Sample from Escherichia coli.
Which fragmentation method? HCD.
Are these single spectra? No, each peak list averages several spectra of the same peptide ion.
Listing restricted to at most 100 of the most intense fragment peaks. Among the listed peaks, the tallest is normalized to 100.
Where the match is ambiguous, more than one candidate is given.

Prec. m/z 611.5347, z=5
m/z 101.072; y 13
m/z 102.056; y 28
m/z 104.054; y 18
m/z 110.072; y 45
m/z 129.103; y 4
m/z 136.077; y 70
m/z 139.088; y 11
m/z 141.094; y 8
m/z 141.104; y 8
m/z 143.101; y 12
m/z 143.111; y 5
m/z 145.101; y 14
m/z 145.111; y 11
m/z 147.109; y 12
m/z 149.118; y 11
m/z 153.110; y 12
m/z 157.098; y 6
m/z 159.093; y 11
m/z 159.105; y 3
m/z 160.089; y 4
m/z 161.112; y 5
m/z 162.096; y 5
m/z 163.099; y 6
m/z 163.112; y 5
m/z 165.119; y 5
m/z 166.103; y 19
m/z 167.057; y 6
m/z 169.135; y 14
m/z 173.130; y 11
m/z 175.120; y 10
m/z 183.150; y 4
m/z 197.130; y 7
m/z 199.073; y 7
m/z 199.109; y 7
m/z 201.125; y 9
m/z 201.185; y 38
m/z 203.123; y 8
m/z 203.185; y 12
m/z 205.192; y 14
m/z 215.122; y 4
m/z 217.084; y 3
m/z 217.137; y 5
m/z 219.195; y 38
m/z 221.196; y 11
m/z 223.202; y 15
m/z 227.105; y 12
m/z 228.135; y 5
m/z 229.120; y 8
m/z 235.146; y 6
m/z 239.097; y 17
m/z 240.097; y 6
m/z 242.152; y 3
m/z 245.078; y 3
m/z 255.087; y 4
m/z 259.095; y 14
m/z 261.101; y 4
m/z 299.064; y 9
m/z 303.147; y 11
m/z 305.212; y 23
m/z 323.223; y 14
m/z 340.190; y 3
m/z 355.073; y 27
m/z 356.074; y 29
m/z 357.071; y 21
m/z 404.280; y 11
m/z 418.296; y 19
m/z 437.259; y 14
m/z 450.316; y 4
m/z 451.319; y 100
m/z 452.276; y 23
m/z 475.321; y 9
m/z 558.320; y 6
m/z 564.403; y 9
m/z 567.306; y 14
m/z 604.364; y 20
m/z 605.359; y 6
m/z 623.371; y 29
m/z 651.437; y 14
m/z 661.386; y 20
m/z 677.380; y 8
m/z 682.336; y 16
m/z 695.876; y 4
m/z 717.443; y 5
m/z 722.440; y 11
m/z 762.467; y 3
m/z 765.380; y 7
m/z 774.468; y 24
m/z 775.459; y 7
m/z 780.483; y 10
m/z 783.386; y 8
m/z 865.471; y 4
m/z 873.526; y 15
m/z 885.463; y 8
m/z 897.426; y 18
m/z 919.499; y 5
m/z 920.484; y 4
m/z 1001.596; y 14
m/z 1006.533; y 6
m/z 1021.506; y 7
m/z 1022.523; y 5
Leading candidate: (itraq8)-FDDTNPVK(itraq8)EDIEYVESIK(itraq8)
Estimated confidence: 0.99
PTMs: an iTRAQ 8-plex tag on the N-terminus, an iTRAQ 8-plex tag on K8 and an iTRAQ 8-plex tag on K18
Elemental formula: C116[13C]21H217N30[15N]3O44
Monoisotopic mass: 3052.6373 Da
Matched intensity: 29%
Bonds covered: 11 of 17
Order not shown by the fragments: P6-D10, I11-E12, Y13-V14
Peak labels: imm(E) = 102.056 | imm(Y) = 136.077 | whole tag = 305.212 | y1+ = 451.319 | b1+ = 452.276 | y2+ = 564.403 | b2+ = 567.306 | y3+ = 651.437 | int. K(itraq8)ED = 677.380 | b3+ = 682.336 | y4-H2O+ = 762.467 | b4-H2O+ = 765.380 | y4+ = 780.483 | b4+ = 783.386 | b10++ = 885.463 | b5+ = 897.426 | b12++ = 1006.533